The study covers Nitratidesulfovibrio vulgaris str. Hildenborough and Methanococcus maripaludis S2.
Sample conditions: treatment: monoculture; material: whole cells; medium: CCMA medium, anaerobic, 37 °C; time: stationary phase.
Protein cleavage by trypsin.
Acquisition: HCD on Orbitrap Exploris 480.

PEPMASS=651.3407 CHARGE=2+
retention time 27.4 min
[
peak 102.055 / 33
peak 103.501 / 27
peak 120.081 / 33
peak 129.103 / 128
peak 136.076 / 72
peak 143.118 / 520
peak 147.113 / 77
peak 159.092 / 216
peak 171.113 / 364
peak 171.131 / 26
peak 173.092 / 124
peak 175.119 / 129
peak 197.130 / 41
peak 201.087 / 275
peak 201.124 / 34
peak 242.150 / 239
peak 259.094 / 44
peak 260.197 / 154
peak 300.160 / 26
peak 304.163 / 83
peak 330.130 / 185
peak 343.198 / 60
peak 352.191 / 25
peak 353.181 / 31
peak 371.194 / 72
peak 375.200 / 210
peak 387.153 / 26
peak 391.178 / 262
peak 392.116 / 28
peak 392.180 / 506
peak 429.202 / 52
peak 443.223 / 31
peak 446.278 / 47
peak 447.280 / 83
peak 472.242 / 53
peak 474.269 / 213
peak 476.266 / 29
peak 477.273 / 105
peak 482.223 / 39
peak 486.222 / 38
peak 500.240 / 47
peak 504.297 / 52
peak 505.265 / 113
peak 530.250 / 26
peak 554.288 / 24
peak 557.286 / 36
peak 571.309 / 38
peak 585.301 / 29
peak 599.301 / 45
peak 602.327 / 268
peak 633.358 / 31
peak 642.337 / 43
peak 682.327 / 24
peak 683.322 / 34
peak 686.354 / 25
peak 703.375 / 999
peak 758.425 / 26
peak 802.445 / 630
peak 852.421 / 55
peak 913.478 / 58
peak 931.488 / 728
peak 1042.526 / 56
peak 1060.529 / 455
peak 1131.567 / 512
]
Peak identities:
mz,ion
175.119,y1 +R
304.163,y2 +E
375.200,y3 +A
474.269,y4 +V
602.327,y5 +Q
703.375,y6 +T
352.191,y6(2+)
802.445,y7 +V
931.488,y8 +E
1060.529,y9 +E
1131.567,y10 +A
171.113,b2 +GI
242.150,b3 +A
371.194,b4 +E
500.240,b5 +E
599.301,b6 +V
585.301,y5-NH3
686.354,y6-NH3
913.478,y8-H2O
1042.526,y9-H2O
557.286,y10-H2O(2+)
353.181,b4-H2O
482.223,b5-H2O
143.118,a2
343.198,a4
472.242,a5
571.309,a6
642.337,parent-H2O(2+)
173.092,AE-CO internal
201.087,AE internal
201.124,VT internal
259.094,EE internal
330.130,AEE internal
429.202,AEEV internal
102.055,imm E
Proposed peptide: GIAEEVTQVAER, probability 99%
Modifications: none
Monoisotopic mass: 1300.6623 Da
Mass error: +3.5 ppm
Share of listed intensity explained: 74%
Bonds covered: 10 of 11
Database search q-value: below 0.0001
Protein's organism: Methanococcus maripaludis
Precursor neutral mass: 1300.667 Da